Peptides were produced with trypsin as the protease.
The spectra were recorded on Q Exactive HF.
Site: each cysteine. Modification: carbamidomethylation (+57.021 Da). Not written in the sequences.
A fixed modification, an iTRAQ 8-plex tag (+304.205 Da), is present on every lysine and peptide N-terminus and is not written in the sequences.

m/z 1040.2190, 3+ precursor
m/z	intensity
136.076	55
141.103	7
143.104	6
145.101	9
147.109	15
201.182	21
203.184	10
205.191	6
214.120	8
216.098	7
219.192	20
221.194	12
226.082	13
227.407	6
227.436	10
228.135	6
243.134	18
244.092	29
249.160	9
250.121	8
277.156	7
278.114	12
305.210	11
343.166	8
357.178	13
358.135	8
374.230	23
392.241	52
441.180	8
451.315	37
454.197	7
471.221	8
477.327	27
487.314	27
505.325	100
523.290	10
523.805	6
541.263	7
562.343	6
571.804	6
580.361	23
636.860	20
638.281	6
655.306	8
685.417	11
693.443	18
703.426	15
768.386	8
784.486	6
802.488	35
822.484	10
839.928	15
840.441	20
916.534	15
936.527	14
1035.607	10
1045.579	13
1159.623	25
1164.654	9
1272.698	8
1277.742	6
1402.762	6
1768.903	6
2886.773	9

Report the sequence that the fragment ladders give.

The precursor's neutral mass is 3117.635 Da, given m/z 1040.2190 and charge 3+.

y series (read from the C-terminus; start 19.018, water plus a proton):
y1 451.315: +432.297 = K(+304.21)
y2 580.361: +129.046 = E
y3 693.443: +113.082 = L/I
y4 822.484: +129.041 = E
y5 936.527: +114.043 = N
y6 1035.607: +99.080 = V
y7 1164.654: +129.047 = E
y8 1277.742: +113.088 = L/I
Last y ion to MH+: 1840.90 = unidentified residues

b series from the N-terminal end, starting value H+ (1.007):
b1 392.241: +391.234 = S with the terminal +304.21
b2 505.325: +113.084 = L/I
b4 703.426: +198.101 = a gap that fits P + T (order open)
b5 802.488: +99.062 = V
b6 916.534: +114.046 = N
b7 1045.579: +129.045 = E
b8 1159.623: +114.044 = N
b9 1272.698: +113.075 = L/I

From b 1272.698, y 1277.742 and the neutral mass: 569.21 = unidentified residues

What the steps support is SL[gap 198.101]VNENL[gap 569.21]LEVNELEK; they leave the rest open. I and L are not distinguished.

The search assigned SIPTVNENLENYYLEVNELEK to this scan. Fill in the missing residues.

The gap of 198.101 is PT, calculated 198.100.
The gap of 569.21 is ENYY, calculated 569.212.
The peptide's calculated mass is 3117.633 Da.

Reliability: 99%
Marked peaks: y1+ 451.315; y2+ 580.361; y3+ 693.443; y4+ 822.484; y5+ 936.527; y6+ 1035.607; y7+ 1164.654; y8+ 1277.742; b1+ 392.241; b2+ 505.325; b4+ 703.426; b5+ 802.488; b6+ 916.534; b7+ 1045.579; b8+ 1159.623; b9+ 1272.698; y2-H2O+ 562.343; b2-H2O+ 487.314; b4-H2O+ 685.417; b5-H2O+ 784.486; a2+ 477.327; VN internal 214.120; NE-CO internal 216.098; NE-H2O internal 226.082; NL internal 228.135; LE internal 243.134; NE internal 244.092; YL-CO internal 249.160; YL internal 277.156; NY internal 278.114; ENL internal 357.178; NEN internal 358.135; NENL internal 471.221; PTVNE internal 541.263; PTVNEN internal 655.306; imm Y 136.076; whole tag 305.210